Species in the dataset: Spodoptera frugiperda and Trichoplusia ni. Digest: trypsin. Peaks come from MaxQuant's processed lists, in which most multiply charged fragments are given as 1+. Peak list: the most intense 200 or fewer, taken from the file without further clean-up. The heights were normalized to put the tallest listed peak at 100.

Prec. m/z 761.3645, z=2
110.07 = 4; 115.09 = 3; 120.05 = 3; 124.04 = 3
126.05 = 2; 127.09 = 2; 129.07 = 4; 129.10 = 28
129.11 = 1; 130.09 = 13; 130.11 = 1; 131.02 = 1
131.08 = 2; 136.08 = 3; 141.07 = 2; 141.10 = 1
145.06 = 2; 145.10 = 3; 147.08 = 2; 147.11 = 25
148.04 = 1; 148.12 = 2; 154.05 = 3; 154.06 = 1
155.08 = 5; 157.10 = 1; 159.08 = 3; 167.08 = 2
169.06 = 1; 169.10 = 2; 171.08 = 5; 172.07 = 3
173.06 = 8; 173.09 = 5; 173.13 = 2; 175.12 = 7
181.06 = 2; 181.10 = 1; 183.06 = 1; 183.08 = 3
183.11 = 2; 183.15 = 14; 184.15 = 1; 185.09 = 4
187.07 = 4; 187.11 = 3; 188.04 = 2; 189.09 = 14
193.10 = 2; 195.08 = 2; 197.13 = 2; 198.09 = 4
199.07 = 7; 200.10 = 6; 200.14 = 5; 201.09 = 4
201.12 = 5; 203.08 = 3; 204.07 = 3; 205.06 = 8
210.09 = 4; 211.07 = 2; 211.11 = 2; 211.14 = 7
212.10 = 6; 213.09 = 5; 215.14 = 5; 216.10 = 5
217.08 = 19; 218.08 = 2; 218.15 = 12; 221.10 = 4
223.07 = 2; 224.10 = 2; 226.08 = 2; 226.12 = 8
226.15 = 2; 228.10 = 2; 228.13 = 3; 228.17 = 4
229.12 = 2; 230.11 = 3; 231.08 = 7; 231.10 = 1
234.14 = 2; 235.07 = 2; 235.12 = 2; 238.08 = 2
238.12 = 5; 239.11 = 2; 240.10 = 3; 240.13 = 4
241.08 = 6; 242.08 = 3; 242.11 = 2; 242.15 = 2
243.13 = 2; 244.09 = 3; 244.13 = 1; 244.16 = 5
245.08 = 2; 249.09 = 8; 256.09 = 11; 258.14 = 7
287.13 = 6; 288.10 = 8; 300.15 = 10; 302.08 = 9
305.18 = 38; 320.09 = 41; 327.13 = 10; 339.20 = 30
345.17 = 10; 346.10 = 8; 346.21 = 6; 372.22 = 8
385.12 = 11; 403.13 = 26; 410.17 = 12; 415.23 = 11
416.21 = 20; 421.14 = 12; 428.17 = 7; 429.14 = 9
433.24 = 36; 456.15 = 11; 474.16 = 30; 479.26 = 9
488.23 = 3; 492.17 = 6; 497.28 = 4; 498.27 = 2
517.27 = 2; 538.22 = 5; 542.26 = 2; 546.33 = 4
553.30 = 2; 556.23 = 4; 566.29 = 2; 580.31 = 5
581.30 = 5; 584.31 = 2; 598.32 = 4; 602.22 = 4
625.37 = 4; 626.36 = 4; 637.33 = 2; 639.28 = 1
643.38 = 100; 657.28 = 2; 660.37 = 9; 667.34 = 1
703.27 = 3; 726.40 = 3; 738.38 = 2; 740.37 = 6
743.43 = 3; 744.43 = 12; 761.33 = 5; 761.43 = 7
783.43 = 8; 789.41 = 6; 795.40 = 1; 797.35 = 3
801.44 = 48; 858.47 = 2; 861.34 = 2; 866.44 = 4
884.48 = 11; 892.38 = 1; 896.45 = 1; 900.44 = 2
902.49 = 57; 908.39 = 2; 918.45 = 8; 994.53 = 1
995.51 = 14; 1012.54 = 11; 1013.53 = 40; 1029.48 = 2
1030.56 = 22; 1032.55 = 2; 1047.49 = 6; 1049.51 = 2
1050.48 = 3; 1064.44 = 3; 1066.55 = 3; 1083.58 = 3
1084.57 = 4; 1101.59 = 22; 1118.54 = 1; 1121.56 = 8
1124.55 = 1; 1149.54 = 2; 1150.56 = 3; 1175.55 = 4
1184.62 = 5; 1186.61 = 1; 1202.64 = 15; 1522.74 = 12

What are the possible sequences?
DGM[Oxidation]TAQTGTPIQSAK, confident

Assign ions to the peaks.
129.10 (y1-H2O), 130.09 (y1-NH3), 130.11 (y1-H2O+i), 131.08 (int TG-CO), 141.07 (int TG-H2O), 145.06 (a2), 145.10 (int TA-CO), 147.11 (y1), 148.12 (y1+i), 155.08 (int TA-H2O), 159.08 (int TG), 173.06 (b2), 173.09 (int TA), 183.15 (int PI-CO), 184.15 (int PI-CO+i), 198.09 (int QS-H2O), 200.10 (int AQ), 200.14 (y2-H2O), 201.12 (y2-NH3), 205.06 (int GM[Oxidation]), 211.14 (int PI), 212.10 (int QT-H2O), 216.10 (int QS), 218.15 (y2), 221.10 (int M[Oxidation]T-CO), 230.11 (int QT), 231.08 (int M[Oxidation]T-H2O), 242.15 (int IQ), 249.09 (int M[Oxidation]T), 256.09 (b3-CH4SO), 287.13 (int QTG), 302.08 (b3-H2O), 305.18 (y3), 320.09 (b3), 339.20 (int PIQ), 403.13 (b4-H2O), 415.23 (y4-H2O), 416.21 (y4-NH3), 421.14 (b4), 428.17 (b5-CH4SO), 433.24 (y4), 474.16 (b5-H2O), 492.17 (b5), 546.33 (y5), 556.23 (b6-CH4SO), 602.22 (b6-H2O), 625.37 (y6-H2O), 643.38 (y6), 657.28 (b7-CH4SO), 703.27 (b7-H2O), 744.43 (y7), 783.43 (y8-H2O), 801.44 (y8), 861.34 (b9-H2O), 884.48 (y9-H2O), 902.49 (y9), 1012.54 (y10-H2O), 1013.53 (y10-NH3), 1030.56 (y10), 1083.58 (y11-H2O), 1084.57 (y11-NH3), 1101.59 (y11), 1184.62 (y12-H2O), 1202.64 (y12)

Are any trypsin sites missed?
None were missed.

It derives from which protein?
SFRICE_002289 (SFRICE_002289, A0A2H1WPJ2, Spodoptera frugiperda), residues 1168 to 1182 (other genes whose proteins hold it: 1).

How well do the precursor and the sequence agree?
Taking 761.3643 as the calculated m/z, the error equals +0.2 ppm.

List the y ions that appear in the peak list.
y1, y2, y3, y4, y5, y6, y7, y8, y9, y10, y11 and y12.